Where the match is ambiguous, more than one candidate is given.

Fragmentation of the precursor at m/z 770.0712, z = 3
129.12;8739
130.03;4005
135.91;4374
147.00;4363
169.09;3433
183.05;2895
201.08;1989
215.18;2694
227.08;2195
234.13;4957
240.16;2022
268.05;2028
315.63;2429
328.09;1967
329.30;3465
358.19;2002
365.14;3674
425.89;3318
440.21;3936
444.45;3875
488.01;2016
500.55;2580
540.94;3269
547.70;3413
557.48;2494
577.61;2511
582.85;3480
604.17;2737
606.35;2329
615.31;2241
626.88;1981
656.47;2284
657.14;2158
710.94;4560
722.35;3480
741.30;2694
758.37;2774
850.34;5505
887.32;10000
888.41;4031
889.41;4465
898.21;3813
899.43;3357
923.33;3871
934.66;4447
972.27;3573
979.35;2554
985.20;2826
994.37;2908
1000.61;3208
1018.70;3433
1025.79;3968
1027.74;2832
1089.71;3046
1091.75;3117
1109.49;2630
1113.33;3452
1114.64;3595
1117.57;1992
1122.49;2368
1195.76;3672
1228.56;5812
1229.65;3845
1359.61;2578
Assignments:
147.00 → y1 +K
234.13 → y2 +S
365.14 → y3 +M
183.05 → y3++
722.35 → y6 +EEV
850.34 → y7 +K
425.89 → y7++
540.94 → y9++ +MV
1195.76 → y10 +D
758.37 → b6
887.32 → b7 +E
444.45 → b7++
1000.61 → b8 +I
557.48 → b9++ +I
1228.56 → b10 +D
1359.61 → b11 +M
923.33 → b15++
972.27 → b16++ +V
129.12 → y1-H2O
741.30 → b6-NH3
615.31 → b10++ or a5
135.91 → immonium Y
888.41 → b7 iso1
1229.65 → b10 iso1
Best hit: YLRIPDEIIDMVKEEVMSK - 0.99
PTMs: none | Precursor mass error: +2.7 ppm | Intensity explained: 46% | Backbone bonds with an ion: 12 of 18 | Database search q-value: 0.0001 | Precursor neutral mass: 2307.192 Da | Residues the ladder does not order: Y1-D6

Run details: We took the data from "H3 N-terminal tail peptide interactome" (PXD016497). organism=Xenopus laevis. The sample: material: egg extract; extract: biotinylated H3.3 N-terminal tail peptide pull-down, streptavidin beads. The peptides come from proteins digested with trypsin. Spectra from Orbitrap Fusion, fragmentation method HCD. Fragments were measured at unit resolution, so match them within 0.5 m/z.